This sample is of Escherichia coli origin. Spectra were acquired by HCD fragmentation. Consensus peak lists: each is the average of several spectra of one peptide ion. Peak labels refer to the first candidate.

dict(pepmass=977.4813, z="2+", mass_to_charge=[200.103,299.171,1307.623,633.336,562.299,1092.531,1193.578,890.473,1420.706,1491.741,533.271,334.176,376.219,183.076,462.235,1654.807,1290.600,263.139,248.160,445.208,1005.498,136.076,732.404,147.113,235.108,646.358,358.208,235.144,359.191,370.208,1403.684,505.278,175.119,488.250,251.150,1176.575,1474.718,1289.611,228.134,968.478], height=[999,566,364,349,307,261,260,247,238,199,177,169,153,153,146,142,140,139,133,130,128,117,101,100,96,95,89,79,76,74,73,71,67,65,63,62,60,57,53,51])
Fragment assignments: {"y1": 147.113, "y2": 248.160, "y3": 376.219, "y4": 562.299, "y5": 633.336, "y6": 732.404, "y8": 890.473, "y9": 1005.498, "y10": 1092.531, "y11": 1193.578, "b2": 200.103, "b3": 299.171, "b4": 462.235, "b5": 533.271, "b6": 646.358, "y3-H2O": 358.208, "y3-NH3": 359.191, "y12-H2O": 1290.600, "y13-H2O": 1403.684, "y14-H2O": 1474.718, "b2-NH3": 183.076, "b4-NH3": 445.208, "a5": 505.278, "parent-H2O²⁺": 968.478, "int QV": 228.134, "int YA": 235.108, "int VY-CO": 235.144, "int VY": 263.139, "int VYA": 334.176, "imm(Y)": 136.076}
Best match: AQVYALN(+0.98)TSDGTVAWQTK (prob. 0.99)
Formula: C86H132N22O30
Theoretical neutral mass: 1952.9480 Da
Share of listed intensity explained: 81%
Residues whose order the peaks leave open: A1-Q2, G11-T12